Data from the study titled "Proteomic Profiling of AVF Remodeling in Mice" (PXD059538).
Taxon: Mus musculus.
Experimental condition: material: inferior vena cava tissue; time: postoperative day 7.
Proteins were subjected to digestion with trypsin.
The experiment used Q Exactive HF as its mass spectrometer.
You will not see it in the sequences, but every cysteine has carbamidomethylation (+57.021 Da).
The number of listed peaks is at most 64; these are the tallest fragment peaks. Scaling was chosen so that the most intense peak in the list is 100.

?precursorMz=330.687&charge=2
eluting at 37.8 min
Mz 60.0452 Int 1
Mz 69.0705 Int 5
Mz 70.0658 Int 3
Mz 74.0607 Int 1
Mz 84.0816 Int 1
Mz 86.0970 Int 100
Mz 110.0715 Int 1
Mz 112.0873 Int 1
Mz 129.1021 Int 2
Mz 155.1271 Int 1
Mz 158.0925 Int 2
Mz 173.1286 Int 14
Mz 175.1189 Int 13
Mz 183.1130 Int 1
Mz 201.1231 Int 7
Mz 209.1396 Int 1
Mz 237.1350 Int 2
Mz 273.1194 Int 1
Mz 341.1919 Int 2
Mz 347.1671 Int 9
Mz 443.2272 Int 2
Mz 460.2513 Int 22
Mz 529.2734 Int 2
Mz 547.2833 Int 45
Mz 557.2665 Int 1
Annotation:
y6	547.28
b5	443.23
y1-H2O	129.10
y2-NH3	201.12
y6-H2O	529.27
int GGSA	273.12
immonium S	60.05
immonium K-NH3	84.08
immonium L/I	86.10
Rank 1: LQGGSAK
Confidence: 75%
Measured neutral mass: 659.359 Da